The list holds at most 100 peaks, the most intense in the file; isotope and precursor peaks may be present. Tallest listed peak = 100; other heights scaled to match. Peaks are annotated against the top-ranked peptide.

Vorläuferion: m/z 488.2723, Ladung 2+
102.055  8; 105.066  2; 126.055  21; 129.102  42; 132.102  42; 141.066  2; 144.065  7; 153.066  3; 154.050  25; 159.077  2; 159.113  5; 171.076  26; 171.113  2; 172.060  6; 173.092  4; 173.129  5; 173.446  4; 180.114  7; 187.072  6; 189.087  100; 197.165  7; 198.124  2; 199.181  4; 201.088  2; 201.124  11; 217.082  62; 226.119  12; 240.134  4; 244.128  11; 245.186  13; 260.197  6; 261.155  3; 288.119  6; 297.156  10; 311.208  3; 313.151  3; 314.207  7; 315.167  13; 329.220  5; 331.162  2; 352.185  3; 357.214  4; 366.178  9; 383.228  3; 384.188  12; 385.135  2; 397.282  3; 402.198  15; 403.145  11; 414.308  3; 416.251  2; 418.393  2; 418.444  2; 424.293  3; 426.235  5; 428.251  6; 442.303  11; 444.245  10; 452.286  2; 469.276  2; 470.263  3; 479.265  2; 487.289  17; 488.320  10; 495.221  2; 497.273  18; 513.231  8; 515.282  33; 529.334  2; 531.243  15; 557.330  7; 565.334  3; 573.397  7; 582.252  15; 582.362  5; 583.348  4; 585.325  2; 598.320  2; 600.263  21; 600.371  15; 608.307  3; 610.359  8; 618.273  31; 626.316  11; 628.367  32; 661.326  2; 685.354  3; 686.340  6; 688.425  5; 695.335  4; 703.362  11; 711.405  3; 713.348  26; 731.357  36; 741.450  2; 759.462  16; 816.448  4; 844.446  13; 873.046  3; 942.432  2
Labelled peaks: y1 +I 132.102, y2 +L 245.186, y5 +KSL 573.397, y6 +D 688.425, y7 +A 759.462, b2 +SE 217.082, b3 +A 288.119, b4 +D 403.145, b5 +K 531.243, b6 +S 618.273, b7 +L 731.357, b7 2+ 366.178, b8 +L 844.446, y7-H2O 741.450, b4-H2O 385.135, b5-H2O 513.231, b6-H2O 600.263, b7-H2O 713.348, a2 189.087, a7 703.362, a8 816.448, p-H2O 2+ 479.265, internal AD-CO 159.077, internal EA-CO 173.092, internal SL-CO 173.129, internal AD 187.072, internal EA 201.088, internal SL 201.124, internal DK 244.128, internal KSL-H2O 311.208, internal DKS-H2O 313.151, internal SLL 314.207, internal ADK 315.167, internal KSL 329.220, internal DKS 331.162, internal ADKS 402.198, internal KSLL 442.303, internal DKSL 444.245, E immonium 102.055
Proposed sequence: SEADKSLLI, very strong
Modified residues: none | Formula: C42H74N10O16 | Mass error: +1.7 ppm | Matched intensity: 54% | Cleavages seen: 7 of 8 | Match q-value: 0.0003 | From protein: Chromodomain-helicase-DNA-binding protein 8 (CHD8, Q9HCK8) | Protein's organism: Homo sapiens | Observed mass: 974.530 Da | Order not shown by the fragments: S1-E2

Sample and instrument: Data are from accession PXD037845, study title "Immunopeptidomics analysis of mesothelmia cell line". Material from Homo sapiens was analysed. The peptides under study were measured in the absence of a protease digestion step. Instrument | Orbitrap Fusion.